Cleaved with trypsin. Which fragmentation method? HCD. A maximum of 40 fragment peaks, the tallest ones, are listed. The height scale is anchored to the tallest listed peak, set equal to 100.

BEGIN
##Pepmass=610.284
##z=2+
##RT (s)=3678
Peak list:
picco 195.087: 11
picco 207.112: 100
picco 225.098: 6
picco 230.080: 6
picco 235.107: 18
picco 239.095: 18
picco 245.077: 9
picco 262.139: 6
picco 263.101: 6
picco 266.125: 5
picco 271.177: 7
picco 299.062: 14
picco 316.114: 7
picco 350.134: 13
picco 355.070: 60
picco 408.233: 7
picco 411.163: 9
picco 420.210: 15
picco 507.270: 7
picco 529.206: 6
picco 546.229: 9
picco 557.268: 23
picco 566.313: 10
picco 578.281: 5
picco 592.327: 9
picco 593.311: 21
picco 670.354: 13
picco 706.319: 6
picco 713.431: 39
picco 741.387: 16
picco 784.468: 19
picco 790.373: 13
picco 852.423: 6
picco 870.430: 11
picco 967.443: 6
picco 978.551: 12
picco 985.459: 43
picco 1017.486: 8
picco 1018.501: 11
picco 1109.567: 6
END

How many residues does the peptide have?
The peptide is 11 residues long.

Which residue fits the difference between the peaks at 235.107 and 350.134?
gap=115.027; residue=aspartate (D); residue mass=115.027

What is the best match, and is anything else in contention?
SFDEALHSADK (99%)

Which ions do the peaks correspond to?
207.112 a2
225.098 internal HS
235.107 b2
245.077 internal DE
262.139 y2
263.101 internal FD
316.114 internal DEA
350.134 b3
411.163 internal HSAD
420.210 y4
557.268 y5
670.354 y6
741.387 y7
852.423 y8-H2O
870.430 y8
967.443 y9-H2O
985.459 y9

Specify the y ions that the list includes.
y2, y4, y5, y6, y7, y8 and y9.

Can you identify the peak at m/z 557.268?
The ion at m/z 557.268 is y5, corresponding to the last 5 residues (HSADK), charge 1+.